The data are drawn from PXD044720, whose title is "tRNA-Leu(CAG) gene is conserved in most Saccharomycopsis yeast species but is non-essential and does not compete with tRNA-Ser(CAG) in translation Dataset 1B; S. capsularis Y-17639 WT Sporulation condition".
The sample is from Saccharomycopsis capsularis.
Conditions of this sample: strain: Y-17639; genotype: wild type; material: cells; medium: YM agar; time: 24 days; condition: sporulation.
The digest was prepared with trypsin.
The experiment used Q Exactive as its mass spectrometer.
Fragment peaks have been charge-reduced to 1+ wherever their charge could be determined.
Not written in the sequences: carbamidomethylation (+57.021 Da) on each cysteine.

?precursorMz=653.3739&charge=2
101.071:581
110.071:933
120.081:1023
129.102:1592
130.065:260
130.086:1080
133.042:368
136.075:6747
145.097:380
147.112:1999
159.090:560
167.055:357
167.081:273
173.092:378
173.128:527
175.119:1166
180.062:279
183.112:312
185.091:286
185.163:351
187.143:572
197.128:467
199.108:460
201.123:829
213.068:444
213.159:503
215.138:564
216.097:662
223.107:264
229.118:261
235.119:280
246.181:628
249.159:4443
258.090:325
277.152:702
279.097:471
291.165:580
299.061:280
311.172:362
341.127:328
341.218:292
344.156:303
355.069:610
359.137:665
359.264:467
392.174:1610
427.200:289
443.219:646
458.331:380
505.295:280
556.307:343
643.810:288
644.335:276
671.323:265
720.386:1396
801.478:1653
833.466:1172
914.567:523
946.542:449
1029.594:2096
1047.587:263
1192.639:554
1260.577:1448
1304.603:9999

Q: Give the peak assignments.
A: 147.112 -> y1 +K; 246.181 -> y2 +V; 359.264 -> y3 +L; 458.331 -> y4 +V; 801.478 -> y7 +SQQ; 914.567 -> y8 +L; 1029.594 -> y9 +D; 1192.639 -> y10 +Y; 277.152 -> b2 +IY; 392.174 -> b3 +D; 129.102 -> y1-18; 130.086 -> y1-17; 249.159 -> a2; 341.218 -> internal QVL; 344.156 -> internal SQQ; 101.071 -> immonium Q; 136.075 -> immonium Y

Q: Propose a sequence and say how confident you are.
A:
#1 IYDLSQQVLVK (prob. 99%)

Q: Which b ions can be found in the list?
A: b2 and b3.

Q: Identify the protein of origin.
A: Ribosome biogenesis protein ERB1 (ERB1, A0AAV5QJ66, Saccharomycopsis crataegensis), residues 645 to 655.

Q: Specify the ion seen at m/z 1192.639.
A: m/z 1192.639, ion y10, the last 10 residues (YDLSQQVLVK), charge 1+.

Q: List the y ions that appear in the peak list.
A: y1, y2, y3, y4, y7, y8, y9 and y10.